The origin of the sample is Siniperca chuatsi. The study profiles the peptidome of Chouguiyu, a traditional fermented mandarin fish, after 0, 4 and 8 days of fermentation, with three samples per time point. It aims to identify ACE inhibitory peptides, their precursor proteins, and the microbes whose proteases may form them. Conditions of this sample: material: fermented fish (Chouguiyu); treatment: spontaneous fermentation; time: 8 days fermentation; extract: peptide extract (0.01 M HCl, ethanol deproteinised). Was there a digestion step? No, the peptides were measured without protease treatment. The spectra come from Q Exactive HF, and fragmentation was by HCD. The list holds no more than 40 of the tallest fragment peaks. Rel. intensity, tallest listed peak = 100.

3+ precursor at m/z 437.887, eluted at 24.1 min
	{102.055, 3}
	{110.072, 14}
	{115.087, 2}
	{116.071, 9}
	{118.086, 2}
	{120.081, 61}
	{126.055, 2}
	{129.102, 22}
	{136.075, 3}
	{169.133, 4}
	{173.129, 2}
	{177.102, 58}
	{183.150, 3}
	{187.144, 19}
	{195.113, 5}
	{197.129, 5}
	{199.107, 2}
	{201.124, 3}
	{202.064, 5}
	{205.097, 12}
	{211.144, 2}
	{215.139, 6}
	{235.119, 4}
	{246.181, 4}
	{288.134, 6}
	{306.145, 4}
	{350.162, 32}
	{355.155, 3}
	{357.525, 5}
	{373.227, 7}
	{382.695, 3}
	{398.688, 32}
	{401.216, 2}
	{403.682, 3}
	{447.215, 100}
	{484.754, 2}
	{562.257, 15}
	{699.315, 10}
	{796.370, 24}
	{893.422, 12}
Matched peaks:
- 102.055: immonium E
- 110.072: immonium H
- 120.081: immonium F
- 177.102: a2
- 183.150: LP-CO internal
- 187.144: TL-CO internal
- 195.113: PP internal
- 197.129: TL-H2O internal
- 205.097: b2
- 211.144: LP internal
- 215.139: TL internal
- 235.119: PH internal
- 288.134: b3-H2O
- 306.145: b3
- 350.162: y6^2
- 398.688: y7^2
- 401.216: b4-H2O
- 447.215: y8^2
- 562.257: y5
- 699.315: y6
- 796.370: y7
- 893.422: y8
Suggested sequence: GFTLPPHNSRGE [near certain, 99%]
Modifications: none; Calculated monoisotopic mass: 1310.6367 Da; Explained intensity: 83%; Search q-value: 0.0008; Protein match: creatine kinase (C7ASM1); Position in protein: 139-150; Order not shown by the fragments: G1-F2, N8-E12